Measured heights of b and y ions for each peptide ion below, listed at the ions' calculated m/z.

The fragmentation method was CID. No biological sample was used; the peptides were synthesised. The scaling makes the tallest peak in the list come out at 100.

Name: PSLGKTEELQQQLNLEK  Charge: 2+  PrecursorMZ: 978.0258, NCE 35
389.239	6	y(3)
421.716	3	b(8)(2+)
483.293	15	b(5)
500.775	3	y(8)(2+)
503.282	18	y(4)
542.288	3	b(10)(2+)
584.340	6	b(6)
616.366	15	y(5)
670.346	3	b(12)(2+)
713.383	18	b(7)
726.888	6	b(13)(2+)
736.883	6	y(12)(2+)
744.425	21	y(6)
783.910	9	b(14)(2+)
800.931	12	y(13)(2+)
829.441	18	y(14)(2+)
840.452	21	b(15)(2+)
842.425	24	b(8)
872.484	29	y(7)
885.983	38	y(15)(2+)
904.973	35	b(16)(2+)
929.499	35	y(16)(2+)
955.509	100	b(9)
1000.542	21	y(8)
1083.568	21	b(10)
1113.626	32	y(9)
1211.627	21	b(11)
1242.669	29	y(10)
1339.685	12	b(12)
1371.711	29	y(11)
1452.769	26	b(13)
1472.759	50	y(12)
1566.812	9	b(14)
1657.875	6	y(14)
1679.896	12	b(15)
1808.939	6	b(16)

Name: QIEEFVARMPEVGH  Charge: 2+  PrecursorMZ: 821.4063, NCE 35
312.167	27	y(3)
371.193	4	b(3)
441.209	4	y(4)
500.235	4	b(4)
538.262	100	y(5)
571.792	12	y(10)(2+)
636.314	12	y(11)(2+)
647.304	8	b(5)
665.827	12	b(11)(2+)
669.302	46	y(6)
700.835	19	y(12)(2+)
715.361	12	b(12)(2+)
743.872	35	b(13)(2+)
746.372	12	b(6)
757.377	12	y(13)(2+)
825.404	12	y(7)
896.441	73	y(8)
973.510	38	b(8)
995.509	35	y(9)
1104.551	88	b(9)
1142.578	35	y(10)
1271.620	15	y(11)
1330.646	31	b(11)
1400.663	15	y(12)
1429.714	54	b(12)
1486.736	50	b(13)

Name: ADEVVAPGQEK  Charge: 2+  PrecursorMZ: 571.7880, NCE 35
187.071	3	b(2)
276.155	3	y(2)
316.114	9	b(3)
414.235	1	y(8)(2+)
415.182	33	b(4)
461.235	2	y(4)
478.756	5	y(9)(2+)
514.251	53	b(5)
536.269	4	y(10)(2+)
558.288	75	y(5)
585.288	23	b(6)
629.325	100	y(6)
682.341	2	b(7)
728.394	69	y(7)
827.462	10	y(8)
867.421	3	b(9)
956.505	1	y(9)
996.463	3	b(10)

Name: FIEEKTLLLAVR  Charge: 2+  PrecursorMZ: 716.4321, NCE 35
261.160	2	b(2)
345.224	2	y(3)
390.202	1	b(3)
457.313	1	y(8)(2+)
458.309	4	y(4)
519.245	5	b(4)
521.835	2	y(9)(2+)
571.393	5	y(5)
586.356	4	y(10)(2+)
642.898	3	y(11)(2+)
684.477	100	y(6)
748.388	2	b(6)
785.524	15	y(7)
861.472	1	b(7)
913.619	6	y(8)
974.556	2	b(8)
1042.662	6	y(9)
1087.640	2	b(9)
1171.704	4	y(10)
1257.745	1	b(11)

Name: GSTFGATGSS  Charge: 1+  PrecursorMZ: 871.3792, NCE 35
351.151	8	y(4)
422.188	10	y(5)
450.198	3	b(5)
479.210	28	y(6)
521.235	33	b(6)
622.283	44	b(7)
626.278	41	y(7)
679.305	46	b(8)
727.326	28	y(8)
766.337	100	b(9)
814.358	3	y(9)

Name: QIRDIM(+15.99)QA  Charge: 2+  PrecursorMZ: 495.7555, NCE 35
218.114	32	y(2)
242.150	5	b(2)
365.149	19	y(3)
375.184	4	y(6)(2+)
387.202	23	b(6)(2+)
398.251	5	b(3)
431.726	2	y(7)(2+)
451.232	100	b(7)(2+)
478.233	52	y(4)
513.278	4	b(4)
593.260	4	y(5)
626.362	14	b(5)
749.361	20	y(6)
773.397	48	b(6)

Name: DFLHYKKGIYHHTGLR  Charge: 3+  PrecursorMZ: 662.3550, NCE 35
263.103	9	b(2)
288.203	4	y(2)
292.169	9	y(5)(2+)
345.224	7	y(3)
360.699	11	y(6)(2+)
442.230	9	y(7)(2+)
446.272	33	y(4)
466.753	2	b(7)(2+)
495.264	2	b(8)(2+)
498.772	4	y(8)(2+)
513.246	20	b(4)
527.283	13	y(9)(2+)
551.806	4	b(9)(2+)
583.331	80	y(5)
591.331	31	y(10)(2+)
633.338	27	b(10)(2+)
655.378	18	y(11)(2+)
676.309	11	b(5)
701.867	49	b(11)(2+)
720.390	33	y(6)
736.910	100	y(12)(2+)
770.396	24	b(12)(2+)
804.404	7	b(6)
805.439	84	y(13)(2+)
820.920	7	b(13)(2+)
849.431	7	b(14)(2+)
861.981	27	y(14)(2+)
883.453	20	y(7)
905.973	22	b(15)(2+)
932.499	7	b(7)
996.537	4	y(8)
1053.559	13	y(9)
1102.604	4	b(9)
1181.654	4	y(10)
1265.668	4	b(10)
1402.727	2	b(11)

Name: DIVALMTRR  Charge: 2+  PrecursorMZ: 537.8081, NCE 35
175.119	10	y(1)
229.118	16	b(2)
328.187	12	b(3)
331.220	2	y(2)
338.700	3	y(5)(2+)
374.218	6	y(6)(2+)
399.224	10	b(4)
423.753	17	y(7)(2+)
432.268	4	y(3)
480.295	100	y(8)(2+)
512.308	4	b(5)
563.308	6	y(4)
643.348	1	b(6)
676.392	5	y(5)
747.429	6	y(6)
846.498	3	y(7)
900.497	15	b(8)

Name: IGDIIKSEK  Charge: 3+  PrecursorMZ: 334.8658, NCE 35
147.113	1	y(1)
171.113	1	b(2)
286.140	2	b(3)
359.229	7	y(6)(2+)
363.187	2	y(3)
399.224	2	b(4)
416.742	10	y(7)(2+)
445.253	100	y(8)(2+)
491.282	2	y(4)
604.366	1	y(5)

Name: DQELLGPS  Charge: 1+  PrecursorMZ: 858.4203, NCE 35
244.093	1	b(2)
373.208	12	y(4)
486.292	28	y(5)
599.304	79	b(5)
615.335	5	y(6)
656.325	100	b(6)
743.393	7	y(7)
753.378	28	b(7)

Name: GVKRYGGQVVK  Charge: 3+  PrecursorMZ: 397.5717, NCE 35
147.113	15	y(1)
157.097	7	b(2)
221.150	2	b(4)(2+)
246.181	4	y(2)
285.192	2	b(3)
302.682	1	b(5)(2+)
331.193	3	b(6)(2+)
345.250	16	y(3)
359.703	3	b(7)(2+)
375.711	10	y(7)(2+)
423.733	10	b(8)(2+)
441.293	3	b(4)
453.761	13	y(8)(2+)
473.308	47	y(4)
517.809	100	y(9)(2+)
522.801	60	b(10)(2+)
530.330	3	y(5)
567.343	2	y(10)(2+)
587.351	3	y(6)
604.357	2	b(5)
661.378	3	b(6)
750.414	2	y(7)
846.458	3	b(8)
945.526	3	b(9)